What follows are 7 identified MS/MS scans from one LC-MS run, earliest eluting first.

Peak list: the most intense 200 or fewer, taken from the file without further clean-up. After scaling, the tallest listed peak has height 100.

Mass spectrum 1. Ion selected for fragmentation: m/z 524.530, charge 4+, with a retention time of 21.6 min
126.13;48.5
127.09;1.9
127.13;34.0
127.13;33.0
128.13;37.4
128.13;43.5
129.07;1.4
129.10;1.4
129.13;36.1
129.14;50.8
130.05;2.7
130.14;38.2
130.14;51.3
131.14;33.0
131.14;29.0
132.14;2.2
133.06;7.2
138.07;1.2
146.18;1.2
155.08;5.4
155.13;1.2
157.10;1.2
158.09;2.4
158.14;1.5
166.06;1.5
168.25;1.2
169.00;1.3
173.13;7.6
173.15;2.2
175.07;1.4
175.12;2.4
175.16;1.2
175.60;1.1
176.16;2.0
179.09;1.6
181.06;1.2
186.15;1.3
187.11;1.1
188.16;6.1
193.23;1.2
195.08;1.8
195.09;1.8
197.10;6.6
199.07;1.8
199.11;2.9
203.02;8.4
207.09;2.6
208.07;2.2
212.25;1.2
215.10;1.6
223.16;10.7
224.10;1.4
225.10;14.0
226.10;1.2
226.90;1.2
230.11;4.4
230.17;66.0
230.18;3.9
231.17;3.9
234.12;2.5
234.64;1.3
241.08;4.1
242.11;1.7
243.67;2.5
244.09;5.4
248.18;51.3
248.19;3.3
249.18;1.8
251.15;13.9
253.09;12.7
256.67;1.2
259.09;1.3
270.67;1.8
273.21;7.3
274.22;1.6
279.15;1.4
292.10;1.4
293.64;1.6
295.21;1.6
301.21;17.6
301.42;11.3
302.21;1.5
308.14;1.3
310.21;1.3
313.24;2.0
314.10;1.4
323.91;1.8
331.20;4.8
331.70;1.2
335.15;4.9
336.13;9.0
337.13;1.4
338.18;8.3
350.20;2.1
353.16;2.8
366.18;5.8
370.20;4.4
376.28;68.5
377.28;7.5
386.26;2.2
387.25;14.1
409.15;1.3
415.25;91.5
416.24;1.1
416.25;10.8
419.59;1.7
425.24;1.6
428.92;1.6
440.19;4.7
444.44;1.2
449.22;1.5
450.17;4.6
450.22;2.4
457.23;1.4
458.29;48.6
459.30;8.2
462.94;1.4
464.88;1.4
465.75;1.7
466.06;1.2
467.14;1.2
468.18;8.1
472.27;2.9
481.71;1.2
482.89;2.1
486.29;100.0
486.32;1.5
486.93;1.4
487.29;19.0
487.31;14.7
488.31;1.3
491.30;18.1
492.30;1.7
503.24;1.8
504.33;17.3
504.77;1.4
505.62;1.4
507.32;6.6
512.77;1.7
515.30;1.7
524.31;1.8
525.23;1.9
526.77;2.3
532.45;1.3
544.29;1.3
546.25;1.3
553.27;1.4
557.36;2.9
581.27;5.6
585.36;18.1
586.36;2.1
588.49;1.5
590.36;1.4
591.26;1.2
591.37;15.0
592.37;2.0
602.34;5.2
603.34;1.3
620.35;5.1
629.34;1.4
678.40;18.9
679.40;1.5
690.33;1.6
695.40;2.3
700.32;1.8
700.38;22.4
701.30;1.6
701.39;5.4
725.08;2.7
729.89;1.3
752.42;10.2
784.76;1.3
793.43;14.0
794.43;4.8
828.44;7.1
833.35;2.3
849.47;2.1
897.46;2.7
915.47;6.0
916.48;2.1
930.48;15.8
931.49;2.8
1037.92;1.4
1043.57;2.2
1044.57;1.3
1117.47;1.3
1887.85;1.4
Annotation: 376.28 y1, 504.33 y2, 591.37 y3, 678.40 y4, 793.43 y5, 930.48 y6, 465.75 y6^2, 1043.57 y7, 301.21 b1, 415.25 b2, 486.29 b3, 585.36 b4, 700.38 b5, 828.44 b6, 915.47 b7, 526.77 b8^2, 486.32 y2-18, 487.31 y2-17, 457.23 y6-17^2, 897.46 b7-18, 273.21 a1, 387.25 a2, 458.29 a3, 557.36 a4, 175.07 int SS, 187.11 int VD-28, 197.10 int SH-28, 207.09 int SH-18, 215.10 int VD, 223.16 int HL-28, 225.10 int SH, 244.09 int DQ, 251.15 int HL, 253.09 int HD, 335.15 int QSH-18, 338.18 int SHL, 353.16 int QSH, 366.18 int LHD, 468.18 int DQSH, 503.24 int HLHD, 230.17 whole tag, 126.13 reporter, 127.13 reporter, 127.13 reporter, 128.13 reporter, 128.13 reporter, 129.13 reporter, 129.14 reporter, 130.14 reporter, 130.14 reporter, 131.14 reporter, 131.14 reporter, 132.14 reporter+i, 226.10 int SH+i, 231.17 whole tag+i, 274.22 a1+i, 302.21 b1+i, 377.28 y1+i, 416.25 b2+i, 459.30 a3+i, 487.29 b3+i, 488.31 y2-17+i, 586.36 b4+i, 592.37 y3+i, 679.40 y4+i, 701.39 b5+i, 794.43 y5+i, 916.48 b7+i, 931.49 y6+i, 1044.57 y7+i
Best hit: (tmt)-ANAVDQSHLHDSSQK(tmt) - near certain, 99%
Monoisotopic mass: 2094.0860 Da
Bond coverage: 14 of 14
Residues the ladder does not order: none

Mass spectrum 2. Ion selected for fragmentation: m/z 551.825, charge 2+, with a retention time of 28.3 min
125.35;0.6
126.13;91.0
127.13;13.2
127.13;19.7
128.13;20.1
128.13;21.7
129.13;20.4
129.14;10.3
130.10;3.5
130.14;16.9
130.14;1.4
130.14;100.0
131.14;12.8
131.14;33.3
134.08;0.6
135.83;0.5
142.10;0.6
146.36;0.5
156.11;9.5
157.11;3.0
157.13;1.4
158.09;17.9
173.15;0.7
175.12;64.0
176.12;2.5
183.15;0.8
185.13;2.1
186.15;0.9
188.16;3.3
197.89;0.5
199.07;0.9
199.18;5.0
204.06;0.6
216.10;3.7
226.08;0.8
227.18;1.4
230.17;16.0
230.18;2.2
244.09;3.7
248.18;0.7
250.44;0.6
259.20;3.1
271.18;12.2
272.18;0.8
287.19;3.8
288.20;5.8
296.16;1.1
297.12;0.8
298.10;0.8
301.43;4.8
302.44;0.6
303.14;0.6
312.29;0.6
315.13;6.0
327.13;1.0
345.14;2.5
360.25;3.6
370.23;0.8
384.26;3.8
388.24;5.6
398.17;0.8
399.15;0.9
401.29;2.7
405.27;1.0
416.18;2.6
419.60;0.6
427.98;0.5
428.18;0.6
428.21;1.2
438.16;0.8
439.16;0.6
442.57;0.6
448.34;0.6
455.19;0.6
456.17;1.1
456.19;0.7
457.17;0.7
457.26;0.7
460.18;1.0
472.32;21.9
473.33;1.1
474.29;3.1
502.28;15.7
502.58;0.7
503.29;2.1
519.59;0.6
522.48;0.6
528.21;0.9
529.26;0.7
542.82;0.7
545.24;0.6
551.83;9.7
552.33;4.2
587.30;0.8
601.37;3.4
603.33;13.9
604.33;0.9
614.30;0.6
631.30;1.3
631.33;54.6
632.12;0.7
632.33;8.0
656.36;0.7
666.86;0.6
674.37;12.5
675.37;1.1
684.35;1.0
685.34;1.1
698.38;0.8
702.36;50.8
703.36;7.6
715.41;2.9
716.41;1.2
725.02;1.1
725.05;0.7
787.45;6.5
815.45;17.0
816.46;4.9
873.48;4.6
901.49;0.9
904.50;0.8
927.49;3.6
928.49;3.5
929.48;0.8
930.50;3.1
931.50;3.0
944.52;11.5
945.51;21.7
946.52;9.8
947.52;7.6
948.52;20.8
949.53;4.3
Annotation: 175.12 y1, 288.20 y2, 401.29 y3, 472.32 y4, 601.37 y5, 715.41 y6, 287.19 b1, 388.24 b2, 502.28 b3, 631.33 b4, 702.36 b5, 815.45 b6, 157.11 y1-18, 158.09 y1-17, 271.18 y2-17, 384.26 y3-17, 698.38 y6-17, 370.23 b2-18, 614.30 b4-17, 684.35 b5-18, 685.34 b5-17, 259.20 a1, 360.25 a2, 474.29 a3, 603.33 a4, 674.37 a5, 787.45 a6, 542.82 p-18^2, 551.83 p^2, 157.13 int AL-28, 185.13 int AL, 199.18 int LL-28, 216.10 int TN, 226.08 int NE-18, 227.18 int LL, 244.09 int NE, 297.12 int NEA-18, 315.13 int NEA, 327.13 int TNE-18, 345.14 int TNE, 416.18 int TNEA, 428.21 int NEAL, 230.17 whole tag, 126.13 reporter, 127.13 reporter, 127.13 reporter, 128.13 reporter, 128.13 reporter, 129.13 reporter, 129.14 reporter, 130.14 reporter, 130.14 reporter, 130.14 reporter, 131.14 reporter, 131.14 reporter, 176.12 y1+i, 272.18 y2-17+i, 473.33 y4+i, 503.29 b3+i, 552.33 p^2+i, 604.33 a4+i, 632.33 b4+i, 675.37 a5+i, 703.36 b5+i, 716.41 y6+i, 816.46 b6+i
Best hit: (tmt)-GTNEALLR - near certain, 99%
Monoisotopic mass: 1101.6345 Da
Bond coverage: 7 of 7
Residues the ladder does not order: none

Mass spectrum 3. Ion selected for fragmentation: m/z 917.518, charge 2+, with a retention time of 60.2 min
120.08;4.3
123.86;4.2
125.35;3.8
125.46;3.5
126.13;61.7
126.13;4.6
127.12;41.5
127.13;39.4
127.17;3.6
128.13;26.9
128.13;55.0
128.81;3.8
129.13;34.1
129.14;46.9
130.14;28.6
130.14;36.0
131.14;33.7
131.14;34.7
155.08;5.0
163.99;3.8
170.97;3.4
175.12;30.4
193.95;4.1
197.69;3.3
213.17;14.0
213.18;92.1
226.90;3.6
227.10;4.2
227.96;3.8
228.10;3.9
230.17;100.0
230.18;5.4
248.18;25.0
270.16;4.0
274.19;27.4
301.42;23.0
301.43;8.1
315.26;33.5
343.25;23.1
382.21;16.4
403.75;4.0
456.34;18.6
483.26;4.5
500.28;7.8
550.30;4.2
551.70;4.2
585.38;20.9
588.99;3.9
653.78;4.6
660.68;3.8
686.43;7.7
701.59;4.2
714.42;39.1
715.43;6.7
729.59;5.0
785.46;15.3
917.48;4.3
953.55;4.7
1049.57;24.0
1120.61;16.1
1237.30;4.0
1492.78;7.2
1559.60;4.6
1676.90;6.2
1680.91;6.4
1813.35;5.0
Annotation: 175.12 y1, 274.19 y2, 500.28 y4, 1049.57 y10, 1120.61 y11, 343.25 b1, 456.34 b2, 585.38 b3, 714.42 b4, 785.46 b5, 953.55 b7, 483.26 y4-17, 315.26 a1, 686.43 a4, 382.21 int PGIN, 550.30 int PAPGIN, 230.17 whole tag, 126.13 reporter, 126.13 reporter, 127.12 reporter, 127.13 reporter, 128.13 reporter, 128.13 reporter, 129.13 reporter, 129.14 reporter, 130.14 reporter, 130.14 reporter, 131.14 reporter, 131.14 reporter, 715.43 b4+i
Best hit: (tmt)-IIEEAPAPGINPEVR - near certain, 99%
Monoisotopic mass: 1833.0199 Da
Bond coverage: 9 of 14
Residues the ladder does not order: P6-A7, P8-N11, P12-E13

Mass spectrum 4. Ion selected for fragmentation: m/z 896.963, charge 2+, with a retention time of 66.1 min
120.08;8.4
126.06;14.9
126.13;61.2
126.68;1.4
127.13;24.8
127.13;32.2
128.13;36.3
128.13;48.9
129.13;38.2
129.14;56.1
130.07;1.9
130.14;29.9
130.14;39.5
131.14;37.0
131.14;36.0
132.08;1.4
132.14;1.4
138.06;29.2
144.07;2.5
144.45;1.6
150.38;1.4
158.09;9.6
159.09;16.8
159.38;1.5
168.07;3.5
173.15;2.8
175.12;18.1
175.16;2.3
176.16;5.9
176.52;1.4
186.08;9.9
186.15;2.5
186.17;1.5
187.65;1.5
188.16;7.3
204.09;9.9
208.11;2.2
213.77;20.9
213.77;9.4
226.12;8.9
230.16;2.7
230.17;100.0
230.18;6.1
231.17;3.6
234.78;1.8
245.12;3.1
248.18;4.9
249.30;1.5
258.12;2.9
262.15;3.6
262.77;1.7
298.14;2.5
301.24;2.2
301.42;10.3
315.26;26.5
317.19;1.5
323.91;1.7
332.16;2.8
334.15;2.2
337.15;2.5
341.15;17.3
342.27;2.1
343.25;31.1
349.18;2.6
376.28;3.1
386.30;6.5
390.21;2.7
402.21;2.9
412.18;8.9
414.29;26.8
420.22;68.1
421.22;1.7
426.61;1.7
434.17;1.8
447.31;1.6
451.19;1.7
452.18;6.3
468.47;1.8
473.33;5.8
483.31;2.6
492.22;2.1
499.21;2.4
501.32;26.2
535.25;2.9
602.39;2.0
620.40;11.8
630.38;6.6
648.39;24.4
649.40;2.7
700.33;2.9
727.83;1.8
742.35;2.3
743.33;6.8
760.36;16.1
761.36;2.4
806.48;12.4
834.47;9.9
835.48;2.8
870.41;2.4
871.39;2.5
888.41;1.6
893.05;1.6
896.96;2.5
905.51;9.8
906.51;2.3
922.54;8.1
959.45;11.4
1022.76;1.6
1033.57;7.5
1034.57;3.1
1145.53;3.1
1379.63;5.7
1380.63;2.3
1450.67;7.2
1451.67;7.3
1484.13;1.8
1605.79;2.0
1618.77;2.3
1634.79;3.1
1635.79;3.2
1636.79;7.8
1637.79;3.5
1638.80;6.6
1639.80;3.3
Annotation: 175.12 y1, 262.15 y2, 349.18 y3, 420.22 y4, 535.25 y5, 760.36 y7, 888.41 y8, 959.45 y9, 1145.53 y10, 1379.63 y12, 1450.67 y13, 343.25 b1, 414.29 b2, 501.32 b3, 648.39 b4, 834.47 b5, 905.51 b6, 1033.57 b7, 158.09 y1-17, 245.12 y2-17, 332.16 y3-17, 402.21 y4-18, 742.35 y7-18, 743.33 y7-17, 870.41 y8-18, 871.39 y8-17, 483.31 b3-18, 630.38 b4-18, 315.26 a1, 386.30 a2, 473.33 a3, 620.40 a4, 806.48 a5, 896.96 p^2, 226.12 int QP, 258.12 int WA, 334.15 int FW, 341.15 int PQD, 412.18 int PQDA, 492.22 int ASFW, 499.21 int PQDAS, 120.08 immonium F, 159.09 immonium W, 230.17 whole tag, 126.13 reporter, 127.13 reporter, 127.13 reporter, 128.13 reporter, 128.13 reporter, 129.13 reporter, 129.14 reporter, 130.14 reporter, 130.14 reporter, 131.14 reporter, 131.14 reporter, 132.14 reporter+i, 231.17 whole tag+i, 421.22 y4+i, 649.40 b4+i, 761.36 y7+i, 835.48 b5+i, 906.51 b6+i, 1034.57 b7+i, 1380.63 y12+i, 1451.67 y13+i
Best hit: (tmt)-LASFWAQPQDASSR - near certain, 99%
Monoisotopic mass: 1791.9107 Da
Bond coverage: 12 of 13
Residues the ladder does not order: P8-Q9

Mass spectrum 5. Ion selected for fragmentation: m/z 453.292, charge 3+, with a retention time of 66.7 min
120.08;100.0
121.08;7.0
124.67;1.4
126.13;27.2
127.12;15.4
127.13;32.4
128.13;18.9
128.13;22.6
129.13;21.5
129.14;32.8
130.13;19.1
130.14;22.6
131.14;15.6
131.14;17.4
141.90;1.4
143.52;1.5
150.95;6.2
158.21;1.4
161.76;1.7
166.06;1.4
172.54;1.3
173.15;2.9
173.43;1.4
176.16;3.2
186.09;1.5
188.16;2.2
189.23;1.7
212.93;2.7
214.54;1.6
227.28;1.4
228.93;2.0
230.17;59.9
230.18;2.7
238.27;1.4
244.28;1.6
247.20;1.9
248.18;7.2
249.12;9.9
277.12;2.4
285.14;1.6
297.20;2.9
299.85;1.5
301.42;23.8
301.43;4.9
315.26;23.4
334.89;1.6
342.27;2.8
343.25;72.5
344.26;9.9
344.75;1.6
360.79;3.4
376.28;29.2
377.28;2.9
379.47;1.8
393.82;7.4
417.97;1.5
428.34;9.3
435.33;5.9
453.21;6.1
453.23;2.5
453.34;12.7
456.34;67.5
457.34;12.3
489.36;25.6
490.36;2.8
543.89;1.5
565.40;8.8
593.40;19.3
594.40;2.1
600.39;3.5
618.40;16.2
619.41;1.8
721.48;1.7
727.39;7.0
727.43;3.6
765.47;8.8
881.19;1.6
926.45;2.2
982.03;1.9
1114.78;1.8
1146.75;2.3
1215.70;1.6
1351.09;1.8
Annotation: 376.28 y1, 489.36 y2, 618.40 y3, 765.47 y4, 343.25 b1, 456.34 b2, 593.40 b3, 297.20 b3^2, 600.39 y3-18, 315.26 a1, 428.34 a2, 565.40 a3, 249.12 int FE-28, 277.12 int FE, 285.14 int HF, 120.08 immonium F, 230.17 whole tag, 126.13 reporter, 127.12 reporter, 127.13 reporter, 128.13 reporter, 128.13 reporter, 129.13 reporter, 129.14 reporter, 130.13 reporter, 130.14 reporter, 131.14 reporter, 131.14 reporter, 121.08 immonium F+i, 344.26 b1+i, 377.28 y1+i, 457.34 b2+i, 490.36 y2+i, 594.40 b3+i, 619.41 y3+i
Best hit: (tmt)-IIHFEIK(tmt) - near certain, 99%
Monoisotopic mass: 1356.8535 Da
Bond coverage: 6 of 6
Residues the ladder does not order: none

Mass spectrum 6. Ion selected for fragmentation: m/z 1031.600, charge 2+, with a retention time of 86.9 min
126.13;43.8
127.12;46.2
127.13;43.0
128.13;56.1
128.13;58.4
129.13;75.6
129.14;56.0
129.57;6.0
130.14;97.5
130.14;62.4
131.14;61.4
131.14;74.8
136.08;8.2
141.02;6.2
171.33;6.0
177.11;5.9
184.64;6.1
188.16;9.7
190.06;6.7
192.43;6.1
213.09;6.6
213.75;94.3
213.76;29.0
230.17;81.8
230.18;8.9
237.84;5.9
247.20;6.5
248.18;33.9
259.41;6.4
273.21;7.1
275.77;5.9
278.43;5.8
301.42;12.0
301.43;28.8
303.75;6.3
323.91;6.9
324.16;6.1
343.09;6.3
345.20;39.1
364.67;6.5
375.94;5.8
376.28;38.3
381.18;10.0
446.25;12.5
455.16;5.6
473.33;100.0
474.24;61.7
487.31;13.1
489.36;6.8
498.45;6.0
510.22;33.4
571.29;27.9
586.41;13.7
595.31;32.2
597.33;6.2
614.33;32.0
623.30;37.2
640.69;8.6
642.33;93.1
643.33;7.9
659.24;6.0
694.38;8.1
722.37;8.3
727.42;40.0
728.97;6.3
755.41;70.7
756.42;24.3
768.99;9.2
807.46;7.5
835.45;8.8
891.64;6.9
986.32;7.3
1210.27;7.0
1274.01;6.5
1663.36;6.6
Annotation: 376.28 y1, 473.33 y2, 586.41 y3, 345.20 b1, 474.24 b2, 571.29 b3, 642.33 b4, 755.41 b5, 446.25 a2, 614.33 a4, 727.42 a5, 324.16 int PPE, 381.18 int PPEG, 510.22 int PPEGE, 623.30 int PPEGEL, 230.17 whole tag, 126.13 reporter, 127.12 reporter, 127.13 reporter, 128.13 reporter, 128.13 reporter, 129.13 reporter, 129.14 reporter, 130.14 reporter, 130.14 reporter, 131.14 reporter, 131.14 reporter, 643.33 b4+i, 756.42 b5+i
Best hit: (tmt)-DEPALPPEGELVLPK(tmt) - near certain, 99%
Monoisotopic mass: 2061.1764 Da
Bond coverage: 8 of 14
Residues the ladder does not order: P6-V12

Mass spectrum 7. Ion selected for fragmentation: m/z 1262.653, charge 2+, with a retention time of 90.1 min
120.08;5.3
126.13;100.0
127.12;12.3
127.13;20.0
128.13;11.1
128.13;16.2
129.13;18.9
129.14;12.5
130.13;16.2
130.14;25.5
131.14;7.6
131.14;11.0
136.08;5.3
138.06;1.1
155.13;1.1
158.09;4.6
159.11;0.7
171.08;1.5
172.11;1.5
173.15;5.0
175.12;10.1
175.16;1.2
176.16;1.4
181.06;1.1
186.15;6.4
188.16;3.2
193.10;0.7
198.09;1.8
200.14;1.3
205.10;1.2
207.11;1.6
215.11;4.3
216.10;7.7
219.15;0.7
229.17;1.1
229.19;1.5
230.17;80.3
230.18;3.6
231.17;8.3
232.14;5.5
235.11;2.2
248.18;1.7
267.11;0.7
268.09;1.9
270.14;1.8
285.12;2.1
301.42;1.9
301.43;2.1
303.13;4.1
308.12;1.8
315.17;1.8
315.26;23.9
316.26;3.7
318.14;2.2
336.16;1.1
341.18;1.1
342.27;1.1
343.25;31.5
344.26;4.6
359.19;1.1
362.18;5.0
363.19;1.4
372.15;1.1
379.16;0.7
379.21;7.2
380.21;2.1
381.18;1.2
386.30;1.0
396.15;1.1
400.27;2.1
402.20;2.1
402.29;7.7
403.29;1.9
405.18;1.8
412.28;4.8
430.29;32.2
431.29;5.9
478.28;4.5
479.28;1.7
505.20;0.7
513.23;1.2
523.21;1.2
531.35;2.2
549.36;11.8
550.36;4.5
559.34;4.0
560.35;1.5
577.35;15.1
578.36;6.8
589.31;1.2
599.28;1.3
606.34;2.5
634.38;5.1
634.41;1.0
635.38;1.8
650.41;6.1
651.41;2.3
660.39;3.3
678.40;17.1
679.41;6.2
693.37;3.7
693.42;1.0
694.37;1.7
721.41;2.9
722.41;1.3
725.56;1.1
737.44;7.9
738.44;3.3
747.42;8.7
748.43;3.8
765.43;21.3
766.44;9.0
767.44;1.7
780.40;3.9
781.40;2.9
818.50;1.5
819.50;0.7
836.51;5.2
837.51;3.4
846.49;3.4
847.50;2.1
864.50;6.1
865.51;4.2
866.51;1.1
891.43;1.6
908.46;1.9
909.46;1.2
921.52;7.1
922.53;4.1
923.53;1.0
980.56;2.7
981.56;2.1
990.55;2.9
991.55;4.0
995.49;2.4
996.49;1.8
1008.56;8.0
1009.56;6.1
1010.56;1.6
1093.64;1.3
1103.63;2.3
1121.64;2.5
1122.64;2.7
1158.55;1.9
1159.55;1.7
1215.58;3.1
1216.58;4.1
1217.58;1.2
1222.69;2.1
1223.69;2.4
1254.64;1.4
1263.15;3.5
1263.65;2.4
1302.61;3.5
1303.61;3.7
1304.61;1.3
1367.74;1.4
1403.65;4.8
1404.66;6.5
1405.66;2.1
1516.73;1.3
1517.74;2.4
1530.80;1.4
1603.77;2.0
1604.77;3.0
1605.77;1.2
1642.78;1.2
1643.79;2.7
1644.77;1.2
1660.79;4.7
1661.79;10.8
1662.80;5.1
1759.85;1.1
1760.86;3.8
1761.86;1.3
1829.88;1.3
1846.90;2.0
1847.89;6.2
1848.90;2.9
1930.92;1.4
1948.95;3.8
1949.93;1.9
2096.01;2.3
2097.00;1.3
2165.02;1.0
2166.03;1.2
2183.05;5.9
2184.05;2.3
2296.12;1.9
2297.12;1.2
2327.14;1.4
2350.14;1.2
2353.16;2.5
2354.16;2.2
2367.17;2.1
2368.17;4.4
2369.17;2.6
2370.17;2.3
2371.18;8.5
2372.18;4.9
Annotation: 175.12 y1, 232.14 y2, 379.21 y3, 478.28 y4, 606.34 y5, 693.37 y6, 780.40 y7, 908.46 y8, 995.49 y9, 1158.55 y10, 1215.58 y11, 1302.61 y12, 1403.65 y13, 1516.73 y14, 1603.77 y15, 1660.79 y16, 1759.85 y17, 1846.90 y18, 343.25 b1, 430.29 b2, 577.35 b3, 678.40 b4, 765.43 b5, 864.50 b6, 921.52 b7, 1008.56 b8, 1121.64 b9, 1222.69 b10, 158.09 y1-17, 215.11 y2-17, 362.18 y3-17, 589.31 y5-17, 891.43 y8-17, 1642.78 y16-18, 1829.88 y18-17, 1930.92 y19-17, 2165.02 y21-17, 412.28 b2-18, 559.34 b3-18, 660.39 b4-18, 747.42 b5-18, 846.49 b6-18, 990.55 b8-18, 1103.63 b9-18, 315.26 a1, 402.29 a2, 549.36 a3, 650.41 a4, 737.44 a5, 836.51 a6, 980.56 a8, 1093.64 a9, 198.09 int SQ-18, 205.10 int FG, 207.11 int SF-28, 216.10 int SQ, 235.11 int SF, 285.12 int SQS-18, 303.13 int SQS, 308.12 int SGY, 315.17 int SQV, 318.14 int SFT-18, 336.16 int SFT, 359.19 int GSIT, 379.16 int YSQ, 402.20 int SSQV, 120.08 immonium F, 136.08 immonium Y, 230.17 whole tag, 126.13 reporter, 127.12 reporter, 127.13 reporter, 128.13 reporter, 128.13 reporter, 129.13 reporter, 129.14 reporter, 130.13 reporter, 130.14 reporter, 131.14 reporter, 131.14 reporter, 231.17 whole tag+i, 316.26 a1+i, 344.26 b1+i, 363.19 y3-17+i, 380.21 y3+i, 403.29 a2+i, 431.29 b2+i, 479.28 y4+i, 550.36 a3+i, 560.35 b3-18+i, 578.36 b3+i, 651.41 a4+i, 679.41 b4+i, 694.37 y6+i, 738.44 a5+i, 748.43 b5-18+i, 766.44 b5+i, 767.44 b5+2i, 781.40 y7+i, 837.51 a6+i, 847.50 b6-18+i, 865.51 b6+i, 866.51 b6+2i, 909.46 y8+i, 922.53 b7+i, 923.53 b7+2i, 981.56 a8+i, 996.49 y9+i, 1009.56 b8+i, 1010.56 b8+2i, 1122.64 b9+i, 1159.55 y10+i, 1216.58 y11+i, 1217.58 y11+2i, 1223.69 b10+i, 1303.61 y12+i, 1304.61 y12+2i, 1404.66 y13+i, 1405.66 y13+2i, 1604.77 y15+i, 1605.77 y15+2i, 2166.03 y21-17+i
Best hit: (tmt)-LSFTSVGSITSGYSQSSQVFGR - near certain, 99%
Monoisotopic mass: 2523.2808 Da
Bond coverage: 21 of 21
Residues the ladder does not order: none

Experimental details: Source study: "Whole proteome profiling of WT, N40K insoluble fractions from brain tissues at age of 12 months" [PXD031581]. Species of origin: Mus musculus. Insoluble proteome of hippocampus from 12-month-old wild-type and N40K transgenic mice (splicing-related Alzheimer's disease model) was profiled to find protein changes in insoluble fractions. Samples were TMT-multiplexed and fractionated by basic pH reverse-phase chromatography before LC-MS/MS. The sample: run type: fraction series; material: hippocampus; time: 12 months of age; extract: RIPA-insoluble fraction (8 M urea, 2% SDS); tmt mix: wild type and N40K transgenic; fraction: 32. Digestion enzyme: trypsin. Instrument: Q Exactive HF, HCD.